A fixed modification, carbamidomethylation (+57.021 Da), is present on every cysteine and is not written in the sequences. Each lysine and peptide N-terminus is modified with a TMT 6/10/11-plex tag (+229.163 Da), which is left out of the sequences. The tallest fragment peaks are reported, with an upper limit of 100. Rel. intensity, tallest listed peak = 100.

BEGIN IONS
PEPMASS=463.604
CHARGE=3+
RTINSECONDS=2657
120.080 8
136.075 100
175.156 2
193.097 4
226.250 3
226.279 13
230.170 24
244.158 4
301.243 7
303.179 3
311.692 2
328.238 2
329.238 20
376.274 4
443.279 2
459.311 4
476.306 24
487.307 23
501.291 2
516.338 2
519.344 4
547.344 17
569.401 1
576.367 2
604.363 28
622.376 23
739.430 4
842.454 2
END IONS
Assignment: VFAGYYT[Dehydrated]K
Posterior probability: 90%
Mods: dehydration on T7
Elemental formula: C63[13C]8H103N11[15N]2O15
Calculated monoisotopic mass: 1387.7906 Da
Matched intensity: 82%
Cleavages seen: 7 of 7
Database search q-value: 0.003
Protein match: Procollagen-lysine,2-oxoglutarate 5-dioxygenase 2 (PLOD2, O00469)
Location: 637-644
Species: Homo sapiens
Order not shown by the fragments: none
Peak identities:
  120.080 imm. F
  136.075 imm. Y
  230.170 whole tag
  301.243 a1
  303.179 y3-NH3(2+)
  311.692 y3(2+)
  329.238 b1
  376.274 y1
  459.311 y2
  476.306 b2
  519.344 a3
  547.344 b3
  576.367 a4
  604.363 b4
  622.376 y3
  842.454 y5

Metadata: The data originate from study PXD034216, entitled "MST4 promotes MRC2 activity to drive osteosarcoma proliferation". The sample was sourced from Homo sapiens. Sample details: strain: SaOS-2; material: osteosarcoma cells; tmt mix: MST4 overexpression and empty vector control, three replicates each. The digest was prepared with trypsin. Acquired on Orbitrap Fusion with HCD.